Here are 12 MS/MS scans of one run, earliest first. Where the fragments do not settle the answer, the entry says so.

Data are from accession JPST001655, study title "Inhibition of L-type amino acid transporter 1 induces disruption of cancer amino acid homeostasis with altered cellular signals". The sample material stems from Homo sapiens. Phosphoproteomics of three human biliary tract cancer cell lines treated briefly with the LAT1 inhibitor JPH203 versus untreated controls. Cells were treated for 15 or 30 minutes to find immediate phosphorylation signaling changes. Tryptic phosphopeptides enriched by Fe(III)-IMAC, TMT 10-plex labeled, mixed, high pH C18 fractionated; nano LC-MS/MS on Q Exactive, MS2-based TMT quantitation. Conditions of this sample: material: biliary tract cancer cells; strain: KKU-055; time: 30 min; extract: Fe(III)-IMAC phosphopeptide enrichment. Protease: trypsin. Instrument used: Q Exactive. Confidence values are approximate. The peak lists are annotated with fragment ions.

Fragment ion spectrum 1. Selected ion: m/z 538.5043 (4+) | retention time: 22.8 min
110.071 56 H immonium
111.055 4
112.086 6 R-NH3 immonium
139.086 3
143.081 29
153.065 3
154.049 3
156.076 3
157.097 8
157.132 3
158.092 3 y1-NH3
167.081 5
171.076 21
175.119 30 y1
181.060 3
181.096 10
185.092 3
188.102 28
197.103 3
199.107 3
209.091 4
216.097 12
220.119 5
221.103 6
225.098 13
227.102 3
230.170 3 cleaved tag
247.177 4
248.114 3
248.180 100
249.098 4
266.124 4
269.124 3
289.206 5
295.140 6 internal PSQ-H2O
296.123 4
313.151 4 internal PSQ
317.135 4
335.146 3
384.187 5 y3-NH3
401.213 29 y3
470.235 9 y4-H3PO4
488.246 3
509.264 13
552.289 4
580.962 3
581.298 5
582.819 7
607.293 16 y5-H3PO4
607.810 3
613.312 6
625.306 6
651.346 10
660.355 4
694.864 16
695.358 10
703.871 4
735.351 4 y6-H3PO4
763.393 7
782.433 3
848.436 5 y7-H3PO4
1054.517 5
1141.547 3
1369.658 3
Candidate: [TMT6plex]-NTPSQHSHSIQHS[Phospho]PER (60%) or [TMT6plex]-NTPSQHSHS[Phospho]IQHSPER (10%) or [TMT6plex]-NTPSQHS[Phospho]HSIQHSPER (10%) or [TMT6plex]-NT[Phospho]PSQHSHSIQHSPER (5%)

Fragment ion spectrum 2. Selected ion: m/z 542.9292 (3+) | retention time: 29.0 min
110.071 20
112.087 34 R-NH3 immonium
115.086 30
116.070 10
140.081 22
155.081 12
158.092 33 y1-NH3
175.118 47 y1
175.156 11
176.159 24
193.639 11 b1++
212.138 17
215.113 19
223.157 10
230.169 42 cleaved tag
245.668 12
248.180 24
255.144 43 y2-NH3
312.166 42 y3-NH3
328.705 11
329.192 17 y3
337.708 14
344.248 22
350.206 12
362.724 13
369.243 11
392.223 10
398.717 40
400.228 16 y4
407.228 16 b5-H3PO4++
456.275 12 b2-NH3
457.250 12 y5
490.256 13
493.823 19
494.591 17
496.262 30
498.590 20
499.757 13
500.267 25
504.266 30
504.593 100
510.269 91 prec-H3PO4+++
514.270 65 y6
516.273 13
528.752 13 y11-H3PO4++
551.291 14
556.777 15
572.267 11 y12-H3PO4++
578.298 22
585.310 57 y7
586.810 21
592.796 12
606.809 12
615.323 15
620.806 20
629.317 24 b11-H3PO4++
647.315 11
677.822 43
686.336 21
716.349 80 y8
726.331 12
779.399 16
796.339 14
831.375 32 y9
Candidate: [TMT6plex]-RSS[Phospho]RDMAGGAGPR (70%) or [TMT6plex]-RS[Phospho]SRDMAGGAGPR (25%)

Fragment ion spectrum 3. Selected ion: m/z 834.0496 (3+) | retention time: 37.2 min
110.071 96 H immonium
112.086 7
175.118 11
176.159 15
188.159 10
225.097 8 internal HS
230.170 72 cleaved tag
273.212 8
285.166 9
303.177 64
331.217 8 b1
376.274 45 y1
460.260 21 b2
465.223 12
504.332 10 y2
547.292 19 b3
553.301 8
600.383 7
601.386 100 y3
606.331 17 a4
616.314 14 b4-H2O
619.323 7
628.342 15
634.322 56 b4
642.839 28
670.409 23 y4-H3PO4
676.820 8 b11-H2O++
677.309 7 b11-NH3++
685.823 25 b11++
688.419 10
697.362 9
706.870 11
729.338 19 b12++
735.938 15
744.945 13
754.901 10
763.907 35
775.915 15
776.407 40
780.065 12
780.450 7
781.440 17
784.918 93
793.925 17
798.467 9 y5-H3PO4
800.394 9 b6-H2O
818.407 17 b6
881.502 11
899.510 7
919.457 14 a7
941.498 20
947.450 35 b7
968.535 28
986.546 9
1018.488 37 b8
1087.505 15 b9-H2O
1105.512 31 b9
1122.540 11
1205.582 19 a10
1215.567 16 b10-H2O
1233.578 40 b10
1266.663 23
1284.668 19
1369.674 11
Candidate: [TMT6plex]-TESSPSEASQHSM[Oxidation]QS[Phospho]PQK[TMT6plex] (95%)

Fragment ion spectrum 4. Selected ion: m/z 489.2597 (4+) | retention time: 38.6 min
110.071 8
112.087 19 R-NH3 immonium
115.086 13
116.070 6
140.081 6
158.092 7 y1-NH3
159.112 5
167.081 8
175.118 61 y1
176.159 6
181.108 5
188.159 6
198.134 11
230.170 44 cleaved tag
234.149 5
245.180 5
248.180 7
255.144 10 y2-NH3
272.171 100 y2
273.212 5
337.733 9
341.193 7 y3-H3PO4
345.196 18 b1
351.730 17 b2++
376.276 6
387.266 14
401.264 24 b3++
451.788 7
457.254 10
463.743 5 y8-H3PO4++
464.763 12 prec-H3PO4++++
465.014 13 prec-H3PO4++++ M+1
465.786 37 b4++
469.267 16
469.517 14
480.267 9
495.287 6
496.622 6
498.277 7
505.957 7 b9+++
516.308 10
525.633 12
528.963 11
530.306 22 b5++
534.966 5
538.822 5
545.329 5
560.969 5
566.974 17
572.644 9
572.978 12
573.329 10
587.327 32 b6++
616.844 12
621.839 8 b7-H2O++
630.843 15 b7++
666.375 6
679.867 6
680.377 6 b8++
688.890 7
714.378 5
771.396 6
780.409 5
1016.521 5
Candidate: [TMT6plex]-DK[TMT6plex]VEENSVRS[Phospho]PR (95%)

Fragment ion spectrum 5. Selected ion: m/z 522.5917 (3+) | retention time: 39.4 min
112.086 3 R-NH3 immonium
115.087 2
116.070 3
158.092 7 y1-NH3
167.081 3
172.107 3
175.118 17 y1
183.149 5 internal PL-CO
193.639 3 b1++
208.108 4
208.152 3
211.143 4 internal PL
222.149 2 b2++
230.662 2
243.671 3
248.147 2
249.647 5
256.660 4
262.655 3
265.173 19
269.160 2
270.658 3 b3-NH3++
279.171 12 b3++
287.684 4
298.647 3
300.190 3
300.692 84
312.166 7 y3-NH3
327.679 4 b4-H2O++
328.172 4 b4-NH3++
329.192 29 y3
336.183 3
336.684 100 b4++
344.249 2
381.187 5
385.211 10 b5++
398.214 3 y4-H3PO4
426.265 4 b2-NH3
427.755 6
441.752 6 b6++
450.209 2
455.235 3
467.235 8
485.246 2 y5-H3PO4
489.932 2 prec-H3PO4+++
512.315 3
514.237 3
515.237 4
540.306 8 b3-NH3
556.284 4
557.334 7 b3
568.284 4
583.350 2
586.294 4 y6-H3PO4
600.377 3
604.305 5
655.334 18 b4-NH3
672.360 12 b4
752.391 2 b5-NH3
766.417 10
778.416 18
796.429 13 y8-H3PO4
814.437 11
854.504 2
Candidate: [TMT6plex]-RGNDPLTSS[Phospho]PGR (90%) or [TMT6plex]-RGNDPLTS[Phospho]SPGR (10%)

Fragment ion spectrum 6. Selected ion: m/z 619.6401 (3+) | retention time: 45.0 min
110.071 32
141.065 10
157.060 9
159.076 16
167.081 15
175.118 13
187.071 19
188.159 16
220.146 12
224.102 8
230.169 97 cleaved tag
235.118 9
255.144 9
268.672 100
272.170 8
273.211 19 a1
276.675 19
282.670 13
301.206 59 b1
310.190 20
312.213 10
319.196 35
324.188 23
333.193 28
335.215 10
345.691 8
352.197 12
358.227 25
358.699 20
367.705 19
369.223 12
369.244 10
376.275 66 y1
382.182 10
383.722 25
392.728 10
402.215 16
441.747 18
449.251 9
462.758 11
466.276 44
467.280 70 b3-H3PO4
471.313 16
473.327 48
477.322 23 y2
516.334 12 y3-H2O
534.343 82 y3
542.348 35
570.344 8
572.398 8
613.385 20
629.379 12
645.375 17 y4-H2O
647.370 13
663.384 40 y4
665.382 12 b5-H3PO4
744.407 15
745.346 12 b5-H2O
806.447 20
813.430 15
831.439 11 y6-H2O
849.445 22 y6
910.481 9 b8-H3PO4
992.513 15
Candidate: [TMT6plex]-APS[Phospho]PTSSAGEEGTK[TMT6plex] (99%)

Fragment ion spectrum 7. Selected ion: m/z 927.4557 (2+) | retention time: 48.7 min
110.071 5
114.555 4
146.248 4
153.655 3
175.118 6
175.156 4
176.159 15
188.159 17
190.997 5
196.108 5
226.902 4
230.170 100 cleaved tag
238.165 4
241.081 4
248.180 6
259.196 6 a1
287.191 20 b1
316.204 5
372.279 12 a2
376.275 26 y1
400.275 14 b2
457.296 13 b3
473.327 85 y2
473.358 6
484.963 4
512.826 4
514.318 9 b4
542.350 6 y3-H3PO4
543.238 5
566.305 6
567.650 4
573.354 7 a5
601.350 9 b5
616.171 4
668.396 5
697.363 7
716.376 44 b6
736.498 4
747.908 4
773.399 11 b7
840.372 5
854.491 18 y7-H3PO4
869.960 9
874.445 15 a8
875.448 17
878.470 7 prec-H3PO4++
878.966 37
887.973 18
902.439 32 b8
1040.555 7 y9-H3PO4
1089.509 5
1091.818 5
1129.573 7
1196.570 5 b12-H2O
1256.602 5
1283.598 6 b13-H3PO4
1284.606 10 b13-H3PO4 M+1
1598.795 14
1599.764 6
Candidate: [TMT6plex]-GLGGSDGEPASGS[Phospho]PK[TMT6plex] (90%) or [TMT6plex]-GLGGSDGEPAS[Phospho]GSPK[TMT6plex] (5%)

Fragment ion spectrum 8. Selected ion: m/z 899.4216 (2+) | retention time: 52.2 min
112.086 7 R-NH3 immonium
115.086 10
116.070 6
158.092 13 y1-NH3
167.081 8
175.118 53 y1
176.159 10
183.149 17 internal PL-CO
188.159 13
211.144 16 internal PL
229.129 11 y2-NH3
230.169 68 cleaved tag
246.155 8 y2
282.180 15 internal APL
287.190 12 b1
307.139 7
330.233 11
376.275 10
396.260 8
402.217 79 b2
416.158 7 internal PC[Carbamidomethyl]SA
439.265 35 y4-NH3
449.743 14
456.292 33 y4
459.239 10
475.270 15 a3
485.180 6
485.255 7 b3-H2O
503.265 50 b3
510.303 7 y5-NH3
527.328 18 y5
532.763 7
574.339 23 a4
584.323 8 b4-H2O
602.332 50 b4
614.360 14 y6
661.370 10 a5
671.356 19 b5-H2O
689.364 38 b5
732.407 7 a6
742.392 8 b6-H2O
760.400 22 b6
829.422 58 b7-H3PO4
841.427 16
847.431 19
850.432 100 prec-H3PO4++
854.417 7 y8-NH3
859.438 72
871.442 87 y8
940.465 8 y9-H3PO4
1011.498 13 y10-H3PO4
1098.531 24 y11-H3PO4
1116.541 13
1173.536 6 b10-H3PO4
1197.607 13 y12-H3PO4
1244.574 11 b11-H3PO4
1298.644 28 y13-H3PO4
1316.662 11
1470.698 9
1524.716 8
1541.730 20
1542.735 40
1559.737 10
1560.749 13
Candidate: [TMT6plex]-GDTVSAS[Phospho]PC[Carbamidomethyl]SAPLAR (99%)

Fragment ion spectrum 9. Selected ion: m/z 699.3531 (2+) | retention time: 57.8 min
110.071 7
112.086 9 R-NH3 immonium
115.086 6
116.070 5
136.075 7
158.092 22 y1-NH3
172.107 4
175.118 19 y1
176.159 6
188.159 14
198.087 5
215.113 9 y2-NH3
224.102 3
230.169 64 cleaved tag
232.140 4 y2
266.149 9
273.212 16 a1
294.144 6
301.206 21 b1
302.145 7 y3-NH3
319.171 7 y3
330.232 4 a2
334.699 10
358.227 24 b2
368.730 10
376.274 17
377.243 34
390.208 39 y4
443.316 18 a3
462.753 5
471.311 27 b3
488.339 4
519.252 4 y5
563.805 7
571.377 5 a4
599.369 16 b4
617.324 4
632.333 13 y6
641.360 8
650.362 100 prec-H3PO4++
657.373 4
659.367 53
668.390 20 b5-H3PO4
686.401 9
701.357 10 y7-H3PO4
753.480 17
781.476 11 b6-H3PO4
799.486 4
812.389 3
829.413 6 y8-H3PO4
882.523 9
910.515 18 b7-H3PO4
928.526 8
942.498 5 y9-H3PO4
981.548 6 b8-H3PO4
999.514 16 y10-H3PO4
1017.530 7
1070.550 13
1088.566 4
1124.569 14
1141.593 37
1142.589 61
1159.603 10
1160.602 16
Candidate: [TMT6plex]-AGLQS[Phospho]LEASGR (99%)

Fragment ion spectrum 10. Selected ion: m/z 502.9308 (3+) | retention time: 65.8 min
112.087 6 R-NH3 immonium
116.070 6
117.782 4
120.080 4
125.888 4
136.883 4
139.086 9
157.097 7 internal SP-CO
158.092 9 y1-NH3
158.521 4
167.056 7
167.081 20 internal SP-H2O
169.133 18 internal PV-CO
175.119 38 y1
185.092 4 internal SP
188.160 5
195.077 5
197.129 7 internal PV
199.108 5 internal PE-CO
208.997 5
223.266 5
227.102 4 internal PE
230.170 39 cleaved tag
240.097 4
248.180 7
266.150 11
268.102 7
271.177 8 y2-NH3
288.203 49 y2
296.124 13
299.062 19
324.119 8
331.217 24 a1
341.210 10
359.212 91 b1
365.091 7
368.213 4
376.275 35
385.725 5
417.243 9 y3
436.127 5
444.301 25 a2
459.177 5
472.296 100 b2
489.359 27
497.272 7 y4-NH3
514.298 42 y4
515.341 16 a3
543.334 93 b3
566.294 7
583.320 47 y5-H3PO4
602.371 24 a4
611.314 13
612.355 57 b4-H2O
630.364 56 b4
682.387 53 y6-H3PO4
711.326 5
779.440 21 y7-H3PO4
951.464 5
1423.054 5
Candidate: [TMT6plex]-ELASPVS[Phospho]PELR (99%)

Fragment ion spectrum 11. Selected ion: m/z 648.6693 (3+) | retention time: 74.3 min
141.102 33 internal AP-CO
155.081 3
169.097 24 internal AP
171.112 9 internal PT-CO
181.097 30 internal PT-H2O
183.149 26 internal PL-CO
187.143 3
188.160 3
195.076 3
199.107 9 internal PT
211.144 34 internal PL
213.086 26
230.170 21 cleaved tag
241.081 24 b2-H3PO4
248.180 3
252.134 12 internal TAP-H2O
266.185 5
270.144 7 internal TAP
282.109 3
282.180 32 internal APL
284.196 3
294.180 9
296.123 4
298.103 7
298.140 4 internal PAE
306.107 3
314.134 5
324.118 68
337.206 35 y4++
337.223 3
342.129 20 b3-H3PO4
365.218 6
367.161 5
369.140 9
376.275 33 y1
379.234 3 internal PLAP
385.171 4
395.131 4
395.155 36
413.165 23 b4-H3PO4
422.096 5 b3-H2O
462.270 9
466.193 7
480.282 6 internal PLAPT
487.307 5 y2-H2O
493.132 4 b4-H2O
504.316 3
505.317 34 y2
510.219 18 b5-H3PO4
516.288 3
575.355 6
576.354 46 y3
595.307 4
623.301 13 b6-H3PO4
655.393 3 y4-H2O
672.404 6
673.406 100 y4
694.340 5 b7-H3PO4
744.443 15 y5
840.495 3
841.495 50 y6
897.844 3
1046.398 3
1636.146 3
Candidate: [Acetyl]-S[Phospho]ETAPLAPTIPAPAEK[TMT6plex] (95%) or [Acetyl]-SET[Phospho]APLAPTIPAPAEK[TMT6plex] (5%)

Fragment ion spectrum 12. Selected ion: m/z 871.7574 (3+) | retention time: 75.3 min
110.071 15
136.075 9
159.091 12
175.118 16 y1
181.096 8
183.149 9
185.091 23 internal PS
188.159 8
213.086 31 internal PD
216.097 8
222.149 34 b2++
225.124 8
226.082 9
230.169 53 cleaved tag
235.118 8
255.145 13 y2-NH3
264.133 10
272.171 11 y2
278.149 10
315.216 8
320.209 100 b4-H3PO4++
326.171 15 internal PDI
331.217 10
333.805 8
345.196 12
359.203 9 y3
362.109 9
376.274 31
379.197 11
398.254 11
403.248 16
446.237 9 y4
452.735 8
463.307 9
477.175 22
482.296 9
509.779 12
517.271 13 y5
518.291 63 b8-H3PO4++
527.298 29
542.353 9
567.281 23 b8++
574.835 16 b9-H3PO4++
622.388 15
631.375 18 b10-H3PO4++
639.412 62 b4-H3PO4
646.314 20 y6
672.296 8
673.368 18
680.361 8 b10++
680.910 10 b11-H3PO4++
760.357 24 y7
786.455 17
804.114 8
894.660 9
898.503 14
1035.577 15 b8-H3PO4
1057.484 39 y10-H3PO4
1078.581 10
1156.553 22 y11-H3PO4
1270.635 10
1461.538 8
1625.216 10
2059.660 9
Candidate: [TMT6plex]-GRLT[Phospho]PSPDIIVLS[Phospho]DNEASSPR (98%)